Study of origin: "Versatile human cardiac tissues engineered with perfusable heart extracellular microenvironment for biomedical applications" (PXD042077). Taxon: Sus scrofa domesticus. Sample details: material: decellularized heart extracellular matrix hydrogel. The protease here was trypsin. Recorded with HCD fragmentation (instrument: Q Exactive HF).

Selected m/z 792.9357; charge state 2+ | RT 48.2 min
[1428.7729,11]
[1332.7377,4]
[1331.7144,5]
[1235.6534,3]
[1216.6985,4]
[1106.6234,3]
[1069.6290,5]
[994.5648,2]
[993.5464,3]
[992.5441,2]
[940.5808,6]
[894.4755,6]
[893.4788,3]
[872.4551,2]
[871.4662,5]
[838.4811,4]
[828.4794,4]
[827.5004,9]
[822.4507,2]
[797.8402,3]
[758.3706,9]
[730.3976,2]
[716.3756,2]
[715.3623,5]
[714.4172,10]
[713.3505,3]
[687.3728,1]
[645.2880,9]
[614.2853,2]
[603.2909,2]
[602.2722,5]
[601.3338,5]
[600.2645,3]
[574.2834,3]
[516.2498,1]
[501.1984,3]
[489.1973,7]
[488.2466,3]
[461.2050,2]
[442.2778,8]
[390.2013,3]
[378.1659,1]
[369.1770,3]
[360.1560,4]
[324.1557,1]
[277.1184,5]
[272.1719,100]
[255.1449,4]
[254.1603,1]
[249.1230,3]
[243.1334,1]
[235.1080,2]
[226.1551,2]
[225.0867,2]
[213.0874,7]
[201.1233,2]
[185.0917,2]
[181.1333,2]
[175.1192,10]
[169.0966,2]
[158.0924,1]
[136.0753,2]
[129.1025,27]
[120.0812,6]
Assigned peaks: imm F at 120.0812; a1 at 129.1025; y1-NH3 at 158.0924; y1 at 175.1192; int PD-CO at 185.0917; int PD at 213.0874; a2 at 226.1551; int EL at 243.1334; int FE-CO at 249.1230; y2-H2O at 254.1603; y2-NH3 at 255.1449; y2 at 272.1719; int FE at 277.1184; int PDF at 360.1560; b3 at 369.1770; int FEL at 390.2013; y4 at 488.2466; int PDFE at 489.1973; b4 at 516.2498; y5 at 601.3338; b5 at 645.2880; y6 at 714.4172; int PDFELL at 715.3623; b6 at 758.3706; y7 at 827.5004; b7 at 871.4662; y8 at 940.5808; y9 at 1069.6290; y10 at 1216.6985; y11 at 1331.7144; y12 at 1428.7729
Proposed peptides: {"[+57.0215]-VPDFELLLLTDPR": "high"}
Modifications: carbamidomethylation on the N-terminus | Calculated mass: 1583.8559 Da | Bond coverage: 11 of 12 | Observed mass: 1583.857 Da | Residues the ladder does not order: T10-D11